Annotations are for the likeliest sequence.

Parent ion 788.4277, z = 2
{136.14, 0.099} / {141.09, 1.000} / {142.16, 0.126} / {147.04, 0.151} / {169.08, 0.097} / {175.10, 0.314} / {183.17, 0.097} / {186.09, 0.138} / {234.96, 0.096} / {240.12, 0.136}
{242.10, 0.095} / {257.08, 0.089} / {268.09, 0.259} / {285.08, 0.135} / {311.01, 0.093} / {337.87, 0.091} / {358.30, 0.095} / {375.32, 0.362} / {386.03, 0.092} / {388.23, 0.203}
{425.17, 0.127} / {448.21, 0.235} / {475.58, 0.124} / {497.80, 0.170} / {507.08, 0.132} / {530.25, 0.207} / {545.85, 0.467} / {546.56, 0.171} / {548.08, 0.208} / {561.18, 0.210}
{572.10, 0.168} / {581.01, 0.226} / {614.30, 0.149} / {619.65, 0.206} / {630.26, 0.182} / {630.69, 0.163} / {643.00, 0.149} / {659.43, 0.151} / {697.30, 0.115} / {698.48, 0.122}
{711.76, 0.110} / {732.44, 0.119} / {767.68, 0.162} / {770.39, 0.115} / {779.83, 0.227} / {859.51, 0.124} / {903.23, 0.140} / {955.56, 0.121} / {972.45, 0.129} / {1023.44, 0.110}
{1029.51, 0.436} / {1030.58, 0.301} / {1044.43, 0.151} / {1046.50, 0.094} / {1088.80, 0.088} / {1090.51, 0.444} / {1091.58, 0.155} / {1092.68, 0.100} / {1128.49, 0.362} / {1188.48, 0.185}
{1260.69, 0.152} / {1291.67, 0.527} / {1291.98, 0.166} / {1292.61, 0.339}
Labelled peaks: y1 +K (147.04) | y4 +AAV (388.23) | y7 +DGV (659.43) | y10 +QGQ (972.45) | y11 +G (1029.51) | y12 +V (1128.49) | y13 +Y (1291.67) | b2 +K[Carbamidomethyl]V (285.08) | b3 +Y (448.21) | b6 +VGQ (732.44) | b11 (1188.48) | y8-NH3 (770.39) | b2-NH3 (268.09) | b4-NH3 (530.25) | immonium Y (136.14) | y11 iso1 (1030.58)
Putative IDs:
  K[Carbamidomethyl]VYVGQGQDGVAAVK (prob. 65%)
  [Carbamidomethyl]-KVYVGQGQDGVAAVK (prob. 20%)
Same sequence; the site is what is uncertain.

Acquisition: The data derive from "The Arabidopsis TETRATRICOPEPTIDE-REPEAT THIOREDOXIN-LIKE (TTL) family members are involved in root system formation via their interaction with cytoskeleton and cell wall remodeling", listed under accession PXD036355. Taxonomy: Arabidopsis thaliana. Conditions of this sample: material: seedlings (2-week-old); extract: anti-GFP immunoprecipitate. Digestion was done with trypsin. The mass spectrometer was Orbitrap Fusion. Expect fragment mass errors of up to 0.5 m/z.